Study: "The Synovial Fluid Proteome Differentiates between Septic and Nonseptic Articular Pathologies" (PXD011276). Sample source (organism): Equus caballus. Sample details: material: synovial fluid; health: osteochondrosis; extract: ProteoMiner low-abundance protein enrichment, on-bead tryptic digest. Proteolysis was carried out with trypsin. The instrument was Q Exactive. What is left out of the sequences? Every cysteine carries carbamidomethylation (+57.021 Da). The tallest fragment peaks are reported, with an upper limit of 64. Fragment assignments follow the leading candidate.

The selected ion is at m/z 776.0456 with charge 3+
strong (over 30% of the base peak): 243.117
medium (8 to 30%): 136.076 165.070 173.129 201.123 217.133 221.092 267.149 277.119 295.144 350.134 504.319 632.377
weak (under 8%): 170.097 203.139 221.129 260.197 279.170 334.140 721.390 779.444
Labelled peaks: 260.197 -> y2 +LK, 504.319 -> y4 +PF, 632.377 -> y6 +GA, 779.444 -> y7 +F, 201.123 -> b2 +TV, 173.129 -> a2
Top candidate: TVM(ox)WDHGDELFSLFGAPFLK (confidence 0.90)
Mods: oxidation on M3
Precursor mass error: +0.4 ppm
Share of listed intensity explained: 20%
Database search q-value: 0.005
Protein match: Carboxylic ester hydrolase (LOC100050685, A0A9L0SFT5)
Observed mass: 2325.115 Da